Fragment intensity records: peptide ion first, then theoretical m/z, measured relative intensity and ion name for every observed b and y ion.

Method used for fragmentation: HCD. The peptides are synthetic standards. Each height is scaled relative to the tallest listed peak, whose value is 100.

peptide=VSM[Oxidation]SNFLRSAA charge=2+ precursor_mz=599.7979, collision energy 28
161.0921; 8 <y2>
187.1077; 30 <b2>
248.1241; 7 <y3>
334.1431; 12 <b3>
404.2252; 51 <y4>
506.7477; 82 <y9++>
517.3093; 46 <y5>
519.7555; 12 <b9++>
550.2637; 27 <y10++>
664.3777; 47 <y6>
778.4206; 41 <y7>
795.3705; 11 <b7>
865.4526; 100 <y8>
951.4717; 11 <b8>
1012.4880; 27 <y9>
1099.5200; 30 <y10>

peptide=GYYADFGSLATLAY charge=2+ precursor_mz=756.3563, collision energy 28
182.0812; 100 <y1>
221.0921; 14 <b2>
253.1183; 65 <y2>
366.2024; 7 <y3>
384.1554; 30 <b3>
455.1925; 14 <b4>
467.2500; 8 <y4>
538.2871; 4 <y5>
570.2195; 13 <b5>
717.2878; 13 <b6>
738.4033; 28 <y7>
795.4247; 7 <y8>
974.4254; 5 <b9>
1045.4625; 9 <b10>
1146.5103; 13 <b11>
1259.5942; 8 <b12>

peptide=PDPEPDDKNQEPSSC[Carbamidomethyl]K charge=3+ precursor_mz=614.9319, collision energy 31
147.1128; 4 <y1>
213.0870; 39 <b2>
289.6338; 3 <y5++>
307.1435; 6 <y2>
394.1755; 5 <y3>
439.1823; 9 <b4>
481.2075; 2 <y4>
539.2533; 3 <y9++>
578.2603; 35 <y5>
596.7668; 11 <y10++>
633.2676; 2 <b11++>
654.2803; 4 <y11++>
702.8066; 100 <y12++>
707.3029; 5 <y6>
767.3279; 4 <y13++>
815.8543; 52 <y14++>
835.3615; 4 <y7>
873.3678; 6 <y15++>
949.4044; 7 <y8>
1077.4994; 2 <y9>
1192.5262; 4 <y10>
1404.6060; 7 <y12>